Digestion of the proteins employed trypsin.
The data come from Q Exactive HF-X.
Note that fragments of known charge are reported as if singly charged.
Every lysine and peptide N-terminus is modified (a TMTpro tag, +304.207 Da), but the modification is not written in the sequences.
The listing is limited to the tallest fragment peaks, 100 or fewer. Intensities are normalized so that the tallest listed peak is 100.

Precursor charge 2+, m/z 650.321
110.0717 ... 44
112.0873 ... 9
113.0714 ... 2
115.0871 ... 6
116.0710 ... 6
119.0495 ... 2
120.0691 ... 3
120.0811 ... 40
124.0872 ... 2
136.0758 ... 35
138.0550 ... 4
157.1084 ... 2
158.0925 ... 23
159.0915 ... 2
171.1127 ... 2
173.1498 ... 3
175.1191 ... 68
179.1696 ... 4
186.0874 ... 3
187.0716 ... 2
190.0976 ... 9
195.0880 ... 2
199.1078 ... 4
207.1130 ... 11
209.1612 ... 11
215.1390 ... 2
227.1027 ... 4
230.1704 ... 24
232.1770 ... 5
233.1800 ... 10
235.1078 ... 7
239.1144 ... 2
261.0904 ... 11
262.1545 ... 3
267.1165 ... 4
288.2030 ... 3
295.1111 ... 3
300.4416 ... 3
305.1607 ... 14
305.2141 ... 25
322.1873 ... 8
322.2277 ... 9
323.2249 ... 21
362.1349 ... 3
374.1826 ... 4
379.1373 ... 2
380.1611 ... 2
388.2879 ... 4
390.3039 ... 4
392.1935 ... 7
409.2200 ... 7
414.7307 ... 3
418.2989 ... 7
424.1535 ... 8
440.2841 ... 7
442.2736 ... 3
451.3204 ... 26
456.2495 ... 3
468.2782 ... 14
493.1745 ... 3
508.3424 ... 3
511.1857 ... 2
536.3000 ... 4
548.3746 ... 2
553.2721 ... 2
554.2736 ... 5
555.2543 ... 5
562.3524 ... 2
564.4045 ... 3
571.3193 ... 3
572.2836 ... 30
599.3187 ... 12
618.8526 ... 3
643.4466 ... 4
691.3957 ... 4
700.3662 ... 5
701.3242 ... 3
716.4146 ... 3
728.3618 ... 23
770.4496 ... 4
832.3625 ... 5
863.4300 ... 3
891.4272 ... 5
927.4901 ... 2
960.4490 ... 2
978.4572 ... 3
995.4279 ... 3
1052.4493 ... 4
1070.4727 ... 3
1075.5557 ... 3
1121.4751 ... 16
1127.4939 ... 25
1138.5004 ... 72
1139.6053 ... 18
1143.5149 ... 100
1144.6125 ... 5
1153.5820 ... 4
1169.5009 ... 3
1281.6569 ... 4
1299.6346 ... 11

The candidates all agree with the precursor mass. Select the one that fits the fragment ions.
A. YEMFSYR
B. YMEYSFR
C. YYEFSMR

Candidate B: YMEYSFR. b and y ions with a match: 5 for A, 11 for B and 3 for C.

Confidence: near certain
Marked peaks:
112.09,Imm-R-NH3
120.08,Imm-F
136.08,Imm-Y
157.11,y1-H2O
158.09,y1-NH3
175.12,y1
305.16,y2-NH3
305.21,tag ion
322.19,y2
392.19,y3-NH3
409.22,y3
424.15,internal MEY
440.28,a1
468.28,b1
511.19,internal MEYS
554.27,y4-H2O
555.25,y4-NH3
571.32,a2
572.28,y4
599.32,b2
700.37,a3
701.32,y5
728.36,b3
832.36,y6
863.43,a4
891.43,b4
960.45,b5-H2O
978.46,b5
1299.63,parent